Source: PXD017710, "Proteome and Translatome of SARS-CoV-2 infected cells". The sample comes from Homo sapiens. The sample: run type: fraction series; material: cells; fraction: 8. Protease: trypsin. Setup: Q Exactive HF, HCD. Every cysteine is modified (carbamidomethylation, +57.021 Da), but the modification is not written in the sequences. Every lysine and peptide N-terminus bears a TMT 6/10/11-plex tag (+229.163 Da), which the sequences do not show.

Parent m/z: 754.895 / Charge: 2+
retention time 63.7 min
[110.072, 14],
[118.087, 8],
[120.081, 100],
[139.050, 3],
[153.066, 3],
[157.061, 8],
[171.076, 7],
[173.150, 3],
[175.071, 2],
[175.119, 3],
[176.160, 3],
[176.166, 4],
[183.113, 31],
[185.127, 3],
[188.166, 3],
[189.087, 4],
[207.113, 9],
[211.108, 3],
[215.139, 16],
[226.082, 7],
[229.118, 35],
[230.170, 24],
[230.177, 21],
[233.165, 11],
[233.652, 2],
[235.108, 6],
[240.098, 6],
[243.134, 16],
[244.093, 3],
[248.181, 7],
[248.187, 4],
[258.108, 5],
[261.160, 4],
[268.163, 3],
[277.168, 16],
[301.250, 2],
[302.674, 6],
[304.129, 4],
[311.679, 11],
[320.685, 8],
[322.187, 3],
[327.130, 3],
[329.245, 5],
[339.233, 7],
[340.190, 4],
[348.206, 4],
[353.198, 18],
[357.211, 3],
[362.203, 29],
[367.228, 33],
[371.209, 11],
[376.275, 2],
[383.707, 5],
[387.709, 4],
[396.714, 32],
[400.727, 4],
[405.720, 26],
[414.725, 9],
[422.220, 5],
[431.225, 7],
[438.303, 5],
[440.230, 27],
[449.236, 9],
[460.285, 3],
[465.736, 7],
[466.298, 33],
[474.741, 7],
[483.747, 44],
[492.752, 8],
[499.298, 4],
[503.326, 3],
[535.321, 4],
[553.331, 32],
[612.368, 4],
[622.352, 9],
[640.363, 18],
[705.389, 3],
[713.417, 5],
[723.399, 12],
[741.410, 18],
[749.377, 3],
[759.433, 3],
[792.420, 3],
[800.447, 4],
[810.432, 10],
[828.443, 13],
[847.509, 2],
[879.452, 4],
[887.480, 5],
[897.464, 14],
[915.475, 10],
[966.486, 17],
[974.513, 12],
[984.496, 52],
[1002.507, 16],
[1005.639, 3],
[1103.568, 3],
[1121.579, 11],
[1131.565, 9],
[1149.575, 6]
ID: HVSSTSSSFLEV (confidence 99%)
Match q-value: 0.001; Protein's organism: Homo sapiens; Neutral mass: 1507.775 Da
Fragment annotation:
120.081: F immonium
984.496: b8-H2O
229.118: y2-H2O
466.298: b2
367.228: b1
553.331: b3
405.720: b6-H2O^2
230.170: cleaved tag
741.410: b5
640.363: b4
243.134: int(LE)
215.139: int(LE-CO)
1002.507: b8
110.072: H immonium
897.464: b7-H2O
828.443: b6
723.399: b5-H2O
974.513: a8
233.165: int(FL-CO)
1121.579: a9
810.432: b6-H2O
915.475: b7
622.352: b4-H2O
207.113: int(SF-CO)
414.725: b6^2
449.236: b7-H2O^2
1131.565: b9-H2O
492.752: b8-H2O^2
118.087: y1
157.061: int(SS-H2O)
171.076: int(ST-H2O)
339.233: a1
235.108: int(SF)
1149.575: b9
713.417: a5
887.480: a7
438.303: a2
189.087: int(ST)
800.447: a6
612.368: a4
261.160: int(FL)
535.321: b3-H2O
175.071: int(SS)